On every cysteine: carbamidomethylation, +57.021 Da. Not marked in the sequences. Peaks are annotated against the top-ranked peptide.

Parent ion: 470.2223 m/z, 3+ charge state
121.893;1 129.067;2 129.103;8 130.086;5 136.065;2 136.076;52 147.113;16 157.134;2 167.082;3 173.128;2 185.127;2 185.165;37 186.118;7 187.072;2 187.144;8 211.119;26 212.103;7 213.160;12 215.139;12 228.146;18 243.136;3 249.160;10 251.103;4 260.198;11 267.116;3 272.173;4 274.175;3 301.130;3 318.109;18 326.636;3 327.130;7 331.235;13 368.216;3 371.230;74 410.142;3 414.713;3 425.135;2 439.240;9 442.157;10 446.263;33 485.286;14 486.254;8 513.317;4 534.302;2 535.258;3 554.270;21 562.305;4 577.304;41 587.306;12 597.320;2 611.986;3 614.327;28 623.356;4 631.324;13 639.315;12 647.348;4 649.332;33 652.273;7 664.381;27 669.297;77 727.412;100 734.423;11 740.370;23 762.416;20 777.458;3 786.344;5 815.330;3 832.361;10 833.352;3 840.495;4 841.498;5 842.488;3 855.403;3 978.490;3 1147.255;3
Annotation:
b6: 669.297
imm Y: 136.076
y5: 577.304
y4: 446.263
b2-NH3: 211.119
y6: 740.370
b5: 554.270
b2: 228.146
y1: 147.113
y3: 331.235
y2: 260.198
b7: 832.361
internal PNDD: 442.157
b4: 439.240
y1-H2O: 129.103
internal PND: 327.130
b6-NH3: 652.273
y1-NH3: 130.086
internal DYM: 410.142
b6-NH3²⁺: 326.636
b7-NH3: 815.330
Peptide matches: {"ARPNDDYMDALK": "confident, 99%"}
Modified residues: none
Chemical formula: C59H93N17O21S
Calculated mass: 1407.6453 Da
Bonds covered: 9 of 11
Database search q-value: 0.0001
Source protein: Tripeptidyl-peptidase 2 (LOC113501996, A0A7E5WG84)
Protein positions: 1096-1107
Organism: Trichoplusia ni
Precursor neutral mass: 1407.645 Da
Residues the ladder does not order: A1-R2, P3-N4

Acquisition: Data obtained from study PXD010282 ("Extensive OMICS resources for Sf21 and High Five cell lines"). The study covers Spodoptera frugiperda and Trichoplusia ni. The sample: strain: High Five; material: cells; extract: tryptic peptides, high pH reversed-phase prefractionated; method: MaxQuant Andromeda peak list, HCD FTMS. For digestion, trypsin was used. These are deconvoluted peaks, so an ion of higher charge, the precursor included, can appear at its 1+ m/z.